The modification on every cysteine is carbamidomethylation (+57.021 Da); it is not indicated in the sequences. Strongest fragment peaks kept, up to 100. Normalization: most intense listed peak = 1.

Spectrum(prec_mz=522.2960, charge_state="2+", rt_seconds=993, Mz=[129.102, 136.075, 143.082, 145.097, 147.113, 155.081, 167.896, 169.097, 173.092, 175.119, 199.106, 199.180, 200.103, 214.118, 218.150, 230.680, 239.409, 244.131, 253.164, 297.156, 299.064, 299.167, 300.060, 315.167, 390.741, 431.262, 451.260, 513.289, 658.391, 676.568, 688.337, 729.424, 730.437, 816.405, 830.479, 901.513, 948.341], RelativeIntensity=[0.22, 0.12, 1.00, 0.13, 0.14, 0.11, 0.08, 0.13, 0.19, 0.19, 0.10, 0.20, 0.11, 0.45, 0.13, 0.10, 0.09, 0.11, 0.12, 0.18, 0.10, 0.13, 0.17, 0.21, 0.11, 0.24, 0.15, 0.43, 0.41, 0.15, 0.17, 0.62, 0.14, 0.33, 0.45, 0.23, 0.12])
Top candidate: AAATAQVNVAK
Reliability: 99%
Monoisotopic mass: 1042.5771 Da | Matched intensity: 68% | Bond coverage: 7 of 10 | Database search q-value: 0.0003 | Neutral mass: 1042.577 Da
Peak annotations:
y1-H2O: 129.102
b2: 143.082
internal AT-CO: 145.097
y1: 147.113
internal AT-H2O: 155.081
internal AT: 173.092
internal AQ: 200.103
b3: 214.118
y2: 218.150
internal AAT: 244.131
b4-H2O: 297.156
b4: 315.167
y4: 431.262
y9++: 451.260
p-H2O++: 513.289
y6: 658.391
y7: 729.424
y8: 830.479
y9: 901.513

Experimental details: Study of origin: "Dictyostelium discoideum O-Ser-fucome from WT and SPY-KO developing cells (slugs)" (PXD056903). Sample species: Dictyostelium discoideum. O-fucosylated proteins of Dictyostelium discoideum slugs were captured by immunoprecipitation with anti-O-Ser-fucose antibodies. Wild-type AX3 was compared with a spy knockout lacking the O-fucosyltransferase, using three biological replicates with three technical replicates each. Conditions of this sample: strain: AX3; genotype: wild type; treatment: immunoprecipitation with anti-O-Ser-fucose antibody; extract: anti-FOS immunoprecipitate. Digested with trypsin. Fragmentation by HCD; spectra measured on Q Exactive Plus.